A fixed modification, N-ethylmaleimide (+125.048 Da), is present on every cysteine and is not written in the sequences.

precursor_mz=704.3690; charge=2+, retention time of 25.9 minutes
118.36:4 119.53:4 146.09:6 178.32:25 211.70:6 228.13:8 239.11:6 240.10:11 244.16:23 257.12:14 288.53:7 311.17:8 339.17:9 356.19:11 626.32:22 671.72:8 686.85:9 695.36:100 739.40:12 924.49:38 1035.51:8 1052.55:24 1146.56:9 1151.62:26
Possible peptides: {"QQVQGQLSASHPK": "99%"}
Elemental formula: C59H98N20O20; Theoretical neutral mass: 1406.7266 Da; Error: -2.3 ppm; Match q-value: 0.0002
Peak annotations: QV internal at 228.13 | b2-H2O at 239.11 | b2-NH3 at 240.10 | y2 at 244.16 | b2 at 257.12 | b3-NH3 at 339.17 | b3 at 356.19 | y6 at 626.32 | precursor-H2O++ at 695.36 | y7 at 739.40 | y9 at 924.49 | y10-NH3 at 1035.51 | y10 at 1052.55 | b11-H2O at 1146.56 | y11 at 1151.62

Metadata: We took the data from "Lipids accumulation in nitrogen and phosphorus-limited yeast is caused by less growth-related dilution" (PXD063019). Organisms in this study: Yarrowia lipolytica and Rhodotorula toruloides. Digestion protease: trypsin. Fragmented using HCD.